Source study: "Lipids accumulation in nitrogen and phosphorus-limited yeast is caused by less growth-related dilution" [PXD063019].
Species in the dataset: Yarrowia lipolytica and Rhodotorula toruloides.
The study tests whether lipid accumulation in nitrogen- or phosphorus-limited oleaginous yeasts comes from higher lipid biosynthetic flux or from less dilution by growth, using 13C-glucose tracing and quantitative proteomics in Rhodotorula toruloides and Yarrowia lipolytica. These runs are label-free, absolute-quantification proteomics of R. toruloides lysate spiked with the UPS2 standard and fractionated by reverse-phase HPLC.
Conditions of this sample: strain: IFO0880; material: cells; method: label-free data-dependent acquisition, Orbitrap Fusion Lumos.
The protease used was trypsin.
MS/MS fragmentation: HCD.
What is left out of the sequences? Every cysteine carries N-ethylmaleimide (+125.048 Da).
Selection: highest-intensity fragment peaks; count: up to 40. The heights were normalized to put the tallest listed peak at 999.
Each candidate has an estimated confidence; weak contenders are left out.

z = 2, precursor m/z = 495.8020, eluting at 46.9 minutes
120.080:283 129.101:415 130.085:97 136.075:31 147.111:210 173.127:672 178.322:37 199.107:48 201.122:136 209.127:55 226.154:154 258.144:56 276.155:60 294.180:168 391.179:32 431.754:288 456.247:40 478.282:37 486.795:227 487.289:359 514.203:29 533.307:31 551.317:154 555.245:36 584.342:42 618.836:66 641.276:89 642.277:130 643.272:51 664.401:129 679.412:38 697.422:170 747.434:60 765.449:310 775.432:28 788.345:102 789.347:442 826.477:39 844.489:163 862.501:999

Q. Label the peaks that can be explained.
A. y1 +K at 147.111, y2 +F at 294.180, y5 +GSI at 551.317, y6 +L at 664.401, y7 +T at 765.449, y8 +P at 862.501, y8^2 at 431.754, b2 +KP at 226.154, b6 at 584.342, b7 +I at 697.422, b8 +F at 844.489, y1-H2O at 129.101, y1-NH3 at 130.085, y5-H2O at 533.307, y7-H2O at 747.434, b2-NH3 at 209.127, b7-H2O at 679.412, b8-H2O at 826.477, prec-H2O^2 at 486.795, prec-NH3^2 at 487.289, internal SI-CO at 173.127, internal PT at 199.107, internal SI at 201.122, internal LGS at 258.144, internal PTLGS at 456.247, F immonium at 120.080

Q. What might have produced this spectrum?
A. KPTLGSIFK
Match confidence: 99%